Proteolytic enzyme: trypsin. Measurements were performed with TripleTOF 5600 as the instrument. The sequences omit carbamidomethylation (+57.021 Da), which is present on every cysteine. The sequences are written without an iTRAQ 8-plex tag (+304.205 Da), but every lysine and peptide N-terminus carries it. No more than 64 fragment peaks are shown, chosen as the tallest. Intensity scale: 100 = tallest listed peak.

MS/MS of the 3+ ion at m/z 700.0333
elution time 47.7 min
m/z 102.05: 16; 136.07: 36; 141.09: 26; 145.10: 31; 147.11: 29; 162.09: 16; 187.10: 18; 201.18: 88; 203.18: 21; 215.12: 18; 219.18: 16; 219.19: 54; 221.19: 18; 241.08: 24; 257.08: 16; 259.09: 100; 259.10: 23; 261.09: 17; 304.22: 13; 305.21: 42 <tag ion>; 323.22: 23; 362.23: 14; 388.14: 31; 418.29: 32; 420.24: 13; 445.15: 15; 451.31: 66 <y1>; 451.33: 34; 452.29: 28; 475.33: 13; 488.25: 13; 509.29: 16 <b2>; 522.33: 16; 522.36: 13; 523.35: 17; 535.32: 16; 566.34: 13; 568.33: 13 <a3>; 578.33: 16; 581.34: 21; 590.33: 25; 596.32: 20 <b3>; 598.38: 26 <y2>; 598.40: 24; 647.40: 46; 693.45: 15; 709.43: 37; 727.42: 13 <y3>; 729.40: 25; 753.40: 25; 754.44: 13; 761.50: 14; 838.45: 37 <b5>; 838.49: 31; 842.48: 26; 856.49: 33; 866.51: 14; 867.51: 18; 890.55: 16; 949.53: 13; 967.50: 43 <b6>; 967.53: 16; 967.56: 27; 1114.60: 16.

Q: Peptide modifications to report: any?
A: No, none to report.

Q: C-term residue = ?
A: Lysine [K].

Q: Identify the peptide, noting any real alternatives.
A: FGSLEEFQEEFK
Confidence: confident

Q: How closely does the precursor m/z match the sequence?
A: m/z calculated: 700.0366. Resulting error: -4.7 ppm.

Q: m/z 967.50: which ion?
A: You are looking at b6 at m/z 967.50, which corresponds to the first 6 residues (FGSLEE), charge 1+.

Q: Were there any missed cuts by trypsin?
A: No.

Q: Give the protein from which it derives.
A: CHD3-type chromatin-remodeling factor PICKLE (Ahy_B10g104574, A0A444X676), residues 485 to 496 (other genes whose proteins hold it: 1).